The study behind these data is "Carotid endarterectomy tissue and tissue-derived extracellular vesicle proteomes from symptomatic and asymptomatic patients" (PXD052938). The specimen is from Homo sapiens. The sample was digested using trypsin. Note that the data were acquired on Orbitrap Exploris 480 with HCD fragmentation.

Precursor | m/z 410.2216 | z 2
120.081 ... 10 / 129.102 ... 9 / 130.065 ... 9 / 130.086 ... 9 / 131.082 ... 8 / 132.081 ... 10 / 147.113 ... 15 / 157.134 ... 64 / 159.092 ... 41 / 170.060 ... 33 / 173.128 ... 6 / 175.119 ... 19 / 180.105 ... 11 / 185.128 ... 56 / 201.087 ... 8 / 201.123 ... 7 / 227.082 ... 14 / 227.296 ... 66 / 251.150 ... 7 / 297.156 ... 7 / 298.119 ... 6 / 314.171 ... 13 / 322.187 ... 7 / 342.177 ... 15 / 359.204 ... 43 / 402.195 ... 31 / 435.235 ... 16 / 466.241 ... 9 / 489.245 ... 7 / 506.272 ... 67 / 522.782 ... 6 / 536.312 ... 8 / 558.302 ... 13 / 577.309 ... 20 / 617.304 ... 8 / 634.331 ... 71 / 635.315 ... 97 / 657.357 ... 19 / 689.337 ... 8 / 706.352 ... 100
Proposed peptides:
1. IAEFPSR: firm
Modifications: none | Theoretical neutral mass: 818.4287 Da | Precursor error: -0.0 ppm | Share of listed intensity explained: 52% | Cleavages seen: 5 of 6 | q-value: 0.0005 | Species: Homo sapiens | Order taken from the database: P5-S6
Annotated peaks:
- y1, 175.12
- y3, 359.20
- y4, 506.27
- y5, 635.32
- y6, 706.35
- b2, 185.13
- b3, 314.17
- y3-NH3, 342.18
- y4-NH3, 489.25
- y5-H2O, 617.30
- a2, 157.13
- internal AE, 201.09
- F immonium, 120.08